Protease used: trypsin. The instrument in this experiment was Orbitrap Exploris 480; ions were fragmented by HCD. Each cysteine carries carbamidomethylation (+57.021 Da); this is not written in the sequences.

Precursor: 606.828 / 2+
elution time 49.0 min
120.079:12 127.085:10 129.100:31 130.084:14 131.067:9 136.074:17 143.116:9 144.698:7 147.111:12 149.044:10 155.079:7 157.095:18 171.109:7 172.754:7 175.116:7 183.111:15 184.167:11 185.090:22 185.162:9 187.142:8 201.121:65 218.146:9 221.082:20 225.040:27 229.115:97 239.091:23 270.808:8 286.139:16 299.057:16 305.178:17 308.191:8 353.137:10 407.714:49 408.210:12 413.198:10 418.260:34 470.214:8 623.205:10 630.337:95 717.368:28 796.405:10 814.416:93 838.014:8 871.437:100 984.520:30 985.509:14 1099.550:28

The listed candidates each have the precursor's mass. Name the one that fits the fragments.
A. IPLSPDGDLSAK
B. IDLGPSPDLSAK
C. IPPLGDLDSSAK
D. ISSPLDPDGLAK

Candidate B: IDLGPSPDLSAK. Matched b and y ions stand at 5 for A, 12 for B, 5 for C and 4 for D.

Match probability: 99%
Peaks accounted for: 127.09 internal GP-CO, 129.10 y_1-H2O, 130.08 y_1-NH3, 143.12 internal LG-CO, 147.11 y_1, 155.08 internal GP, 157.10 internal PS-CO, 171.11 internal LG, 185.09 internal PS, 201.12 a_2, 218.15 y_2, 229.12 b_2, 305.18 y_3, 407.71 y_8++, 413.20 internal SPDL, 418.26 y_4, 630.34 y_6, 717.37 y_7, 796.41 y_8-H2O, 814.42 y_8, 871.44 y_9, 984.52 y_10, 1099.55 y_11